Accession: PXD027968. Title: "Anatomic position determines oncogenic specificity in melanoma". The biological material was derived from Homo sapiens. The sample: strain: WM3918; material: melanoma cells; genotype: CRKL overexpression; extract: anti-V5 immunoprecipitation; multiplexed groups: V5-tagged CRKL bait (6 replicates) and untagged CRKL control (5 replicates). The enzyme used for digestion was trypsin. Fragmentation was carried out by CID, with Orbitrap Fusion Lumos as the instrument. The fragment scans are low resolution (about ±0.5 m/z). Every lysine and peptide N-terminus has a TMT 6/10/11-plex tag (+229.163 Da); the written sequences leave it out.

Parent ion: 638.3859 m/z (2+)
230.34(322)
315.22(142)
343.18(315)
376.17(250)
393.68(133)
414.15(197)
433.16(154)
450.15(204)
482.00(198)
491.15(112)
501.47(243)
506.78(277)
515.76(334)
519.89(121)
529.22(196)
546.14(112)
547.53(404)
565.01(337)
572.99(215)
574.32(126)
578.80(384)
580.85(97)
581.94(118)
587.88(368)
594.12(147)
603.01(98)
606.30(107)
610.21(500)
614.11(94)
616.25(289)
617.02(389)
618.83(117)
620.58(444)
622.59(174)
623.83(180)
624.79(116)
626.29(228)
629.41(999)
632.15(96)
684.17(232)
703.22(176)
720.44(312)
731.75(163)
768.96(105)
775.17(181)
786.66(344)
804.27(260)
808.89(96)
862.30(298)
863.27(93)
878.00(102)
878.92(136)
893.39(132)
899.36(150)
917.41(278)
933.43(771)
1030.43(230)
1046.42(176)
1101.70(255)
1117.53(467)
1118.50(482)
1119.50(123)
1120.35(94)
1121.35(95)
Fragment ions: 775.17 [y7]; 862.30 [y8]; 933.43 [y9]; 343.18 [b1]; 414.15 [b2]; 501.47 [b3]; 632.15 [b4]; 703.22 [b5]; 804.27 [b6]; 917.41 [b7]; 1030.43 [b8]; 1101.70 [b9]; 626.29 [y6-H2O]; 899.36 [b7-H2O]; 315.22 [a1]; 629.41 [prec-H2O^2]; 863.27 [y8 iso1]
First choice: LASMATLLAR [high]
PTMs: only the fixed ones
Theoretical neutral mass: 1274.7583 Da
Error: -0.9 ppm
Explained intensity: 33%
Backbone bonds with an ion: 9 of 9
Protein: 28S rRNA (cytosine-C(5))-methyltransferase (NSUN5, Q96P11)
Order taken from the database: none